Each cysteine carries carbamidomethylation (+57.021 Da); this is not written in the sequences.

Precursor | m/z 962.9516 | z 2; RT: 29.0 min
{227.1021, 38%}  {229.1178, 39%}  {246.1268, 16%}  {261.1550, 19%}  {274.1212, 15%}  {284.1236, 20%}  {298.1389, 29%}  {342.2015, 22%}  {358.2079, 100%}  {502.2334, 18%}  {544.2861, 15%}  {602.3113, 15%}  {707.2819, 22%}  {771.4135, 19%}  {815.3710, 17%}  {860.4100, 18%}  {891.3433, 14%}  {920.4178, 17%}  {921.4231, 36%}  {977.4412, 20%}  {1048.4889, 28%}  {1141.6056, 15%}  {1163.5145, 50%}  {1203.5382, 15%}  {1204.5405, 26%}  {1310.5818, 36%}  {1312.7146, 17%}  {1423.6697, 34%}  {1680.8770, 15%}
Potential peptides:
#1 VELCLFDSTGEQEIER (confidence 0.45)
#2 VELCLFDSTGEQELER (confidence 0.45)
What each peak is for the first candidate: 229.1178 = b2, 342.2015 = b3, 502.2334 = b4, 860.4100 = y7, 1048.4889 = y9, 1163.5145 = y10, 1310.5818 = y11, 1423.6697 = y12
Likely co-fragmented peptide: THGAGPADNVGPEPEAAGLELQGLGWPNK (3+, m/z 961.47): 261.1550 = y2, 358.2079 = y3, 544.2861 = y4, 771.4135 = y7, 920.4178 = b10, 977.4412 = b11, 1141.6056 = y10, 1203.5382 = b13

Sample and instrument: Experimental condition: material: biological traces on historical clothing; extract: SDS-PAGE single band, trypsin digest. For digestion, trypsin was used. Spectra from Orbitrap Astral.